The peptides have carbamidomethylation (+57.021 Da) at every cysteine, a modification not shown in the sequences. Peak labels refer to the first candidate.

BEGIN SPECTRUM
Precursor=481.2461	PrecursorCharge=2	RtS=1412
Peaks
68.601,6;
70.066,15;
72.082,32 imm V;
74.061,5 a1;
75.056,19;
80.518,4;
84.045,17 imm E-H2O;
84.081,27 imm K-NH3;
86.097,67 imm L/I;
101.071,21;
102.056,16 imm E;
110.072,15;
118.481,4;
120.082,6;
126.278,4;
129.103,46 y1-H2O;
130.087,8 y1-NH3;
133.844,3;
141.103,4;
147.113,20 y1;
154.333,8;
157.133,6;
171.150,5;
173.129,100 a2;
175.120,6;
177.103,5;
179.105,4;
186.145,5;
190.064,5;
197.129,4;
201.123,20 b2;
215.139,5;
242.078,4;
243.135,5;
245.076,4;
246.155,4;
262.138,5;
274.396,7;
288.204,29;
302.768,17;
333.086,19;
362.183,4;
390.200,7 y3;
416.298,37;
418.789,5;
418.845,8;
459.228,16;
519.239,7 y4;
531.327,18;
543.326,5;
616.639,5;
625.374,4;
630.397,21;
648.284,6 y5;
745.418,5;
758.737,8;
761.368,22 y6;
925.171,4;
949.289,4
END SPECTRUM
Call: TVLEENEK, high, 99%
Molecular formula: C40H68N10O17 | Bonds covered: 5 of 7 | Organism: Drosophila melanogaster

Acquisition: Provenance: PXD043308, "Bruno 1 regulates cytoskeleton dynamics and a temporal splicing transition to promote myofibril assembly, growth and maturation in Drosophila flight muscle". Sample from Drosophila melanogaster. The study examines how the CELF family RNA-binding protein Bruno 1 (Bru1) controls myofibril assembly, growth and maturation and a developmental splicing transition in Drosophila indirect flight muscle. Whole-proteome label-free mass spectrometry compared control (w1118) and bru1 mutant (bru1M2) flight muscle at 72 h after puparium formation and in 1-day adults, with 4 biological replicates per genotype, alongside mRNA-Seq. The sample: material: flight muscle. The proteins were cleaved with trypsin. Instrument: Q Exactive HF; fragmentation: HCD.